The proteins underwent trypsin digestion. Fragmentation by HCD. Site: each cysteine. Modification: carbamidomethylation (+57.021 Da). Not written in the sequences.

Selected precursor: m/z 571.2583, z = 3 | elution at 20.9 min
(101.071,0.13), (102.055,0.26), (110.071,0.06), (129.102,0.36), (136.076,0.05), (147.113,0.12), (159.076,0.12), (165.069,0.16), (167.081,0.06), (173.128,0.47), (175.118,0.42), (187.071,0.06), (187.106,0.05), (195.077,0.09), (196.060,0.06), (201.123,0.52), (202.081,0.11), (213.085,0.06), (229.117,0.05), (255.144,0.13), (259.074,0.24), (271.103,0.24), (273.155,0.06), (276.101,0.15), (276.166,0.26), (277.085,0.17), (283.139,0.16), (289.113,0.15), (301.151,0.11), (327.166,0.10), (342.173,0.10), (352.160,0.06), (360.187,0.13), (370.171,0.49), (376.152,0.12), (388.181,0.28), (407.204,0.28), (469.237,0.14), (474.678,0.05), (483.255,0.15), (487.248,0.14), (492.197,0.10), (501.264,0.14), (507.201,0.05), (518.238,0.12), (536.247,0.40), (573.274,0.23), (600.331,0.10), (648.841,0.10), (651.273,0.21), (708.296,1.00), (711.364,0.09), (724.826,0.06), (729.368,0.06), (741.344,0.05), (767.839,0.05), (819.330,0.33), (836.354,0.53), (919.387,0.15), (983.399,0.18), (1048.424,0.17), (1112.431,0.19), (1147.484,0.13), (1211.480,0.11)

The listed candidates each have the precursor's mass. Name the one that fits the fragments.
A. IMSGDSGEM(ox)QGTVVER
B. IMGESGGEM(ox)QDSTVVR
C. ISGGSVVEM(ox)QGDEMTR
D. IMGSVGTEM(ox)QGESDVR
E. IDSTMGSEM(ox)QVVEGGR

ISGGSVVEM(ox)QGDEMTR, candidate C. Matched b and y ions: 1 for A, 2 for B, 13 for C, 1 for D and 2 for E.

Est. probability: 99%
Annotation: 708.30 = y6 | 836.35 = y7 | 201.12 = b2 | 173.13 = a2 | 175.12 = y1 | 536.25 = y4 | 819.33 = y7-17 | 407.20 = y3 | 102.06 = immonium E | 276.17 = y2 | 259.07 = internal EM(ox)-18 | 651.27 = y5 | 1112.43 = y9 | 1048.42 = y9-64 | 277.09 = internal EM(ox) | 276.10 = internal M(ox)Q | 289.11 = internal SGGS | 919.39 = y8-64 | 483.26 = b6-18 | 501.26 = b6 | 101.07 = immonium Q | 376.15 = internal VEM(ox) | 518.24 = y4-18 | 202.08 = internal SGG | 301.15 = internal GGSV | 600.33 = b7 | 492.20 = y8^2 | 711.36 = b8-18 | 729.37 = b8 | 229.12 = internal VE | 187.11 = internal SV